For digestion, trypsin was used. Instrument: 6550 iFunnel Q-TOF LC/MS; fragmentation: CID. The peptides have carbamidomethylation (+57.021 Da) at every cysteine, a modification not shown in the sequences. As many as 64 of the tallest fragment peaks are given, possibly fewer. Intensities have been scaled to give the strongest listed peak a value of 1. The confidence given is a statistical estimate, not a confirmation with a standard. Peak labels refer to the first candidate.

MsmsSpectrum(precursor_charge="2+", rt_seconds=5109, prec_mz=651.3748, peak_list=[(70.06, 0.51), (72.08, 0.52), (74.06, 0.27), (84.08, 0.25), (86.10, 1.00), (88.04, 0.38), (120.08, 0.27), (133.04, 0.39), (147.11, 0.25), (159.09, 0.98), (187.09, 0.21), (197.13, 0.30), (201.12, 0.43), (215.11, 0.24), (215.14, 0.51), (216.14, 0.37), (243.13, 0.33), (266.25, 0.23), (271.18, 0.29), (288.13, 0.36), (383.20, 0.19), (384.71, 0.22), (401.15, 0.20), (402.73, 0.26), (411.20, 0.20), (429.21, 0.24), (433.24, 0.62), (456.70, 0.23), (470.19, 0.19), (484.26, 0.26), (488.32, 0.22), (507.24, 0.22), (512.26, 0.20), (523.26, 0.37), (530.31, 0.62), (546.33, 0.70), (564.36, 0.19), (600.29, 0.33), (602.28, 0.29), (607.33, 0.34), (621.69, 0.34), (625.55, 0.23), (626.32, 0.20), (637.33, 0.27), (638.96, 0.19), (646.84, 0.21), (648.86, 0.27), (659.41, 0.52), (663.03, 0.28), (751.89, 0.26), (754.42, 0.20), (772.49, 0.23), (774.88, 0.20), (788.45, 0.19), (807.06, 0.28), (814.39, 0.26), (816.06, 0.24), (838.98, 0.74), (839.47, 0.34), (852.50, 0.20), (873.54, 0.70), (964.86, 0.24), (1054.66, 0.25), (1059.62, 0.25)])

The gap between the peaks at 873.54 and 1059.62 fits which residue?
They sit 186.08 apart, and that matches tryptophan (W) (residue mass 186.08).

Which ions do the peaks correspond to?
y4 (433.24) | y5 +L (546.33) | y6 +L (659.41) | y7 +L (772.49) | y8 +T (873.54) | y9 +W (1059.62) | y9++ (530.31) | b2 +EL (243.13) | b3 +W (429.21) | b3-H2O (411.20) | a2 (215.14) | Imm-T (74.06) | Imm-K-NH3 (84.08) | Imm-L/I (86.10) | Imm-W (159.09)

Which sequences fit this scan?
ELWTLLLSAQK (0.99)

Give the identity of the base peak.
Peak at m/z 86.10, assigned Imm-L/I: the immonium ion of leucine or isoleucine.

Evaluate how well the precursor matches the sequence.
With a calculated m/z of 651.3768, the error comes to -3.1 ppm.